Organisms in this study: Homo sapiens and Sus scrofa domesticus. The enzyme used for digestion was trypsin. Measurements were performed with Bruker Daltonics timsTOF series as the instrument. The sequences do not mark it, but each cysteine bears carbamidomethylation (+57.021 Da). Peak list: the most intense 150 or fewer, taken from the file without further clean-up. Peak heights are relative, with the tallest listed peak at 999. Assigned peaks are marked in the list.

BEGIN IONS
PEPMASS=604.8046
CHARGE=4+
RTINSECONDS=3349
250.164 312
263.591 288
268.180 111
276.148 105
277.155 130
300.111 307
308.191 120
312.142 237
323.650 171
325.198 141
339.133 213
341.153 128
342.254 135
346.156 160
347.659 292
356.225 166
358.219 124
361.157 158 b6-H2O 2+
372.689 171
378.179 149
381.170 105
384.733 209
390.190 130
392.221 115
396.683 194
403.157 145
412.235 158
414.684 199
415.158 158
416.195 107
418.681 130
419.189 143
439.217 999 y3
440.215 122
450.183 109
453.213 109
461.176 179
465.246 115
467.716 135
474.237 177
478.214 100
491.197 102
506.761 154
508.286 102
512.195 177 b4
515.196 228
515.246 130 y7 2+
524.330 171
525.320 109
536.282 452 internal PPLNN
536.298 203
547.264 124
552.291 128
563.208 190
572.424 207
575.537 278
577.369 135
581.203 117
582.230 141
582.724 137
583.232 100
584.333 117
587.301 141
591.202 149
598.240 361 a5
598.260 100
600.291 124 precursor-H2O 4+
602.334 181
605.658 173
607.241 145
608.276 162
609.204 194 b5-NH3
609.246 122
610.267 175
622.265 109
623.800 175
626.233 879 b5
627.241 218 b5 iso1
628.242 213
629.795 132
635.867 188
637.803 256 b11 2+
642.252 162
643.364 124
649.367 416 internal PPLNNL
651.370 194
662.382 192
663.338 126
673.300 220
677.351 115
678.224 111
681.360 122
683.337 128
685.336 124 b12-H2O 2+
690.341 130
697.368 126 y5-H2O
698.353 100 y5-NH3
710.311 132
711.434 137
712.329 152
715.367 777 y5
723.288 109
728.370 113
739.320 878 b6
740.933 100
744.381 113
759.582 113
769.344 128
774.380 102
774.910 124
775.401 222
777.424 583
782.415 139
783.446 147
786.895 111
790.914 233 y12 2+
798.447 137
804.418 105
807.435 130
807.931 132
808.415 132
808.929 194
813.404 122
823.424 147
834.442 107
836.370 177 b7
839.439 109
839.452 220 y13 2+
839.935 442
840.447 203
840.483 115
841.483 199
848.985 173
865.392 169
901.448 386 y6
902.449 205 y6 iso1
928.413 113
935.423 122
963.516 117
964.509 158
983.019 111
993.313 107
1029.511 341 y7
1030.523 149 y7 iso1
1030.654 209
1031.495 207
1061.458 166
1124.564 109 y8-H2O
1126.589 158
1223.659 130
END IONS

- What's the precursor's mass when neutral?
  With 1.00728 as the proton mass, (m/z − 1.00728) × 4 = 2415.189 Da.

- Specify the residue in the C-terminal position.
  It is lysine (K).

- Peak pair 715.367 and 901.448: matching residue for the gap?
  A gap of 186.081 fits tryptophan (W), residue mass 186.079.

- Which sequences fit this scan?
  MDHQNIPPLNNLQWYIYEK
Match confidence: 0.99
Competing matches: none

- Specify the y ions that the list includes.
  y3, y5, y6, y7, y12 and y13.

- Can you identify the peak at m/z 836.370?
  m/z 836.370 is identified as b7, representing the first 7 residues (MDHQNIP), charge 1+.

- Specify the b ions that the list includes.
  b4, b5, b6, b7 and b11.

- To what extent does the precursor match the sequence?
  The theoretical value, m/z 604.7993, yields a relative error of +8.7 ppm.